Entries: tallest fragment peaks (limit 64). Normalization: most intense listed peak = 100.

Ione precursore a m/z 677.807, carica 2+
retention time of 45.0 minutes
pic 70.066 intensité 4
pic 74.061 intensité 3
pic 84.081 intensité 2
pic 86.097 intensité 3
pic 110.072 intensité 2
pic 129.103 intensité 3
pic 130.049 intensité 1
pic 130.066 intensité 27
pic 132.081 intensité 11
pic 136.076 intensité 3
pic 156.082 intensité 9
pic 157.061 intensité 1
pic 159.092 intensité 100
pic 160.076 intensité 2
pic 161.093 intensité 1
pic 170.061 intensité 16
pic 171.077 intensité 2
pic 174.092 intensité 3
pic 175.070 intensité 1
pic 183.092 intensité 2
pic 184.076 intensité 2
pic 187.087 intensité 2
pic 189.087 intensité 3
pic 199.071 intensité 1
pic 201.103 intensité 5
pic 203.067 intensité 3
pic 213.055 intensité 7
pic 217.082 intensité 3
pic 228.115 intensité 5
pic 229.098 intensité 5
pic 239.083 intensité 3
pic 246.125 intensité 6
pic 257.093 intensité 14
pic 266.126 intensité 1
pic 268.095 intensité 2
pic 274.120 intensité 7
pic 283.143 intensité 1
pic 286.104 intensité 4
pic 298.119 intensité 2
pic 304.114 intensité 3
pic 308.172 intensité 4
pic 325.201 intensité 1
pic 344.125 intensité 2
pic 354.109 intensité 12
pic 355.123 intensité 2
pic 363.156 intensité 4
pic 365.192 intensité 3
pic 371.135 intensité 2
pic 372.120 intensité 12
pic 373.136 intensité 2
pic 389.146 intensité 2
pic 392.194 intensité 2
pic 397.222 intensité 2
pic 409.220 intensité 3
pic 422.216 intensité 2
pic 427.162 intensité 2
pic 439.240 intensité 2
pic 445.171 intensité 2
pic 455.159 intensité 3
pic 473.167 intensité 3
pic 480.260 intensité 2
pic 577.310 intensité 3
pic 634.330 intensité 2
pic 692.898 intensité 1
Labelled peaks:
y3 +RAY: 409.220
y4 +A: 480.260
y5 +P: 577.310
y6 +G: 634.330
b2 +WS: 274.120
b3 +D: 389.146
y3-NH3: 392.194
b3-H2O: 371.135
a2: 246.125
internal GGPA: 283.143
internal SDT-H2O: 286.104
internal SDT: 304.114
internal PAR: 325.201
immonium P: 70.066
immonium T: 74.061
immonium Y: 136.076
immonium W: 159.092
Call: WSDTSSGGPARAY
P(correct): 99%
Elemental formula: C58H83N17O21
Theoretical neutral mass: 1353.5949 Da
Share of listed intensity explained: 43%
Bonds covered: 6 of 12
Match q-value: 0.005
Taxon: Homo sapiens
Observed mass: 1353.599 Da
Order not shown by the fragments: W1-S2, T4-G7, R11-Y13

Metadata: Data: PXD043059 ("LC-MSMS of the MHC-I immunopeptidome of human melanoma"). Taxon: Homo sapiens. Sample details: extract: MHC class I immunoprecipitated peptides. Was there a digestion step? No, the peptides were measured without protease treatment. Which instrument? orbitrap.